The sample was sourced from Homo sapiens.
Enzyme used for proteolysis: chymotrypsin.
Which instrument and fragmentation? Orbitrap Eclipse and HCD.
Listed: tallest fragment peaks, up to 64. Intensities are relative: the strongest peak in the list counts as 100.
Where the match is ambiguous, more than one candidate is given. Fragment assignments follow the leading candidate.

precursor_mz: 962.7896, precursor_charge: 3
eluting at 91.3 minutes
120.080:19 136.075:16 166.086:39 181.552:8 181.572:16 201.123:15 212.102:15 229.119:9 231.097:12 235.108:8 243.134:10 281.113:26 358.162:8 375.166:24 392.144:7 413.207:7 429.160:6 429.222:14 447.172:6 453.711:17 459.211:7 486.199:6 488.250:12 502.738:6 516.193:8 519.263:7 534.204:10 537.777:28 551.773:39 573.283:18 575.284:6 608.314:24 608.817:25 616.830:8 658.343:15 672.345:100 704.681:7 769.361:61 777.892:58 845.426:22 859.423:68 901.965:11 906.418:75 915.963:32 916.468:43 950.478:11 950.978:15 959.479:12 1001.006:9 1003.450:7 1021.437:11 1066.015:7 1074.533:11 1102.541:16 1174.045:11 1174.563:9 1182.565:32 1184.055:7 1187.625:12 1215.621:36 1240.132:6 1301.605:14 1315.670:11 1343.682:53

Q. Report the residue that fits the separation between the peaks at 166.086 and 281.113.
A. Delta = 115.027; match: aspartate (D) (residue mass 115.027).

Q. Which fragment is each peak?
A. 120.08: immonium F | 136.08: immonium Y | 166.09: y1 | 201.12: internal LS | 212.10: internal NP | 229.12: internal DI | 231.10: internal TE | 243.13: internal IE | 281.11: y2 | 358.16: internal DIE | 375.17: internal PNY | 392.14: y3-H2O | 429.22: b4 | 447.17: internal TETD | 453.71: b8²⁺ | 459.21: internal ETDI | 488.25: internal PNYL | 551.77: b10²⁺ | 575.28: internal PNYLS | 608.31: b11²⁺ | 608.82: b11²⁺ isotope | 672.35: b12²⁺ | 769.36: b7 | 777.89: b14²⁺ | 859.42: b15²⁺ | 906.42: b8 | 915.96: b16²⁺ | 916.47: b16²⁺ isotope | 950.48: b17-H2O²⁺ | 950.98: b17-H2O²⁺ isotope | 959.48: b17²⁺ | 1001.01: b18-H2O²⁺ | 1066.02: b19-NH3²⁺ | 1074.53: b19²⁺ | 1102.54: b10 | 1174.05: b21-NH3²⁺ | 1182.57: b21²⁺ | 1187.63: a11 | 1215.62: b11 | 1343.68: b12

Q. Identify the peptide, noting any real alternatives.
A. RSANPQDHPVIQPNYLSTETDIEDF (prob. 0.99)

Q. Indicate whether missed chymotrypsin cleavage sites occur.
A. It contains 2, located after Y15 and L16.